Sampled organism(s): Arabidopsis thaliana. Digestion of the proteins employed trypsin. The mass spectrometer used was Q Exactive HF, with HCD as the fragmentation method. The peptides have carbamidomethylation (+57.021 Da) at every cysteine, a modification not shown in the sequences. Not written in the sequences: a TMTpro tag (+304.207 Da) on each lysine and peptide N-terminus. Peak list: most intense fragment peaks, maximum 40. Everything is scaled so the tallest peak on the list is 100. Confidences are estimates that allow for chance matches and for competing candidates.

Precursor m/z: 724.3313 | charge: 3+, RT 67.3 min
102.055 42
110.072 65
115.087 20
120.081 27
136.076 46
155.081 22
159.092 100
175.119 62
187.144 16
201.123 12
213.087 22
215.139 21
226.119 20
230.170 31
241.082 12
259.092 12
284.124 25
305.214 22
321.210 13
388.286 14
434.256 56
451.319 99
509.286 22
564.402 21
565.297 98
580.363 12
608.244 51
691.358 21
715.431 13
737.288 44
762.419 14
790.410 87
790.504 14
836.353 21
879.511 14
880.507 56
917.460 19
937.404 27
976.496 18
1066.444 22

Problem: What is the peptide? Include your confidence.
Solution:
#1 EMPQWEETVEGCTDR - very strong, 99%

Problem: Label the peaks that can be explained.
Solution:
Imm-E: 102.055
Imm-W: 159.092
y1: 175.119
TV internal: 201.123
PQ internal: 226.119
EE-H2O internal: 241.082
EE internal: 259.092
cleaved tag: 305.214
b1: 434.256
b2: 565.297
y5: 608.244
y6: 737.288
b4: 790.410
y7: 836.353
y8: 937.404
b5: 976.496
y9: 1066.444

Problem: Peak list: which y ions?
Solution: y1, y5, y6, y7, y8 and y9.

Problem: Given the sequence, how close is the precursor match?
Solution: Error +4.1 ppm vs. calculated m/z 724.3283.